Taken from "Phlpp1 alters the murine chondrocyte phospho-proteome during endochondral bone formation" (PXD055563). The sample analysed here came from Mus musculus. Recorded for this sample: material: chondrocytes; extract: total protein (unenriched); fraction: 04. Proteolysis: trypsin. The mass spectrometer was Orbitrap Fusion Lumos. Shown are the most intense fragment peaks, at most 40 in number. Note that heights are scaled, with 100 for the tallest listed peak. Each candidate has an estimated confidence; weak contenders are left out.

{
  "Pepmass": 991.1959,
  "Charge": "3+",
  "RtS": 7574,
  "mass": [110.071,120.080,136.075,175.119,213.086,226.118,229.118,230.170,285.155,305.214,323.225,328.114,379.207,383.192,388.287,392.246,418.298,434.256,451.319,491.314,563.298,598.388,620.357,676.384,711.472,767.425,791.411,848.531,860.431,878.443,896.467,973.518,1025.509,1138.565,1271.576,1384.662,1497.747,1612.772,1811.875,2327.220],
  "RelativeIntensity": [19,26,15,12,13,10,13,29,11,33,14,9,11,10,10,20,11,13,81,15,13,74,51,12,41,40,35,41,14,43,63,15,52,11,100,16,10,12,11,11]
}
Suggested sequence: (+304.21)-SVEFEEMDILDQAALQHLFK(+304.21), secure
Modifications: a TMTpro tag on the N-terminus and a TMTpro tag on K20
Molecular formula: C122[13C]14H213N27[15N]4O40S
Calculated mass: 2970.5658 Da
Precursor error: +0.0 ppm
Share of listed intensity explained: 70%
Cleavages seen: 15 of 19
Species: Mus musculus
Observed mass: 2970.566 Da
Interpreted peaks:
imm(H): 110.071
imm(F): 120.080
internal-VE: 229.118
cleaved tag: 305.214
internal-LQH: 379.207
b1: 392.246
y1: 451.319
b2: 491.314
y2: 598.388
b3: 620.357
y3: 711.472
b4: 767.425
y4: 848.531
b5: 896.467
b6: 1025.509
b8: 1271.576
b9: 1384.662
b10: 1497.747
b11: 1612.772
b13: 1811.875